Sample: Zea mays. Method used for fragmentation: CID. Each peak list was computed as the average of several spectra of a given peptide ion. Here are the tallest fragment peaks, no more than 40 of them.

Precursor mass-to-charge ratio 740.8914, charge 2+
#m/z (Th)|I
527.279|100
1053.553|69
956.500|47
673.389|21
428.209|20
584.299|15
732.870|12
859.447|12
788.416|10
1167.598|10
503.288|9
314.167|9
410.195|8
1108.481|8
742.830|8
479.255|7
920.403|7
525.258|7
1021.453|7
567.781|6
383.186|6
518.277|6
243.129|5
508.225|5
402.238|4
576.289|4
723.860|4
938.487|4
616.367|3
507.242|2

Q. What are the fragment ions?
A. 243.13 (b2) | 314.17 (b3) | 402.24 (y3) | 410.20 (b4-H2O) | 428.21 (b4) | 503.29 (y4) | 507.24 (b5-H2O) | 508.23 (b5-NH3) | 518.28 (y10-H2O^2+) | 525.26 (b5) | 527.28 (y10^2+) | 584.30 (y11^2+) | 616.37 (y5) | 673.39 (y6) | 788.42 (y7) | 859.45 (y8) | 938.49 (y9-H2O) | 956.50 (y9) | 1053.55 (y10) | 1167.60 (y11)

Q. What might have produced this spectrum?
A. {"ELANPPADGITNLR": "99%"}

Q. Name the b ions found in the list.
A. b2, b3, b4 and b5.

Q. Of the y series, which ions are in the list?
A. y3, y4, y5, y6, y7, y8, y9, y10 and y11.

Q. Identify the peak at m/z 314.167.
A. Peak at m/z 314.167, assigned b3: the first 3 residues (ELA), charge 1+.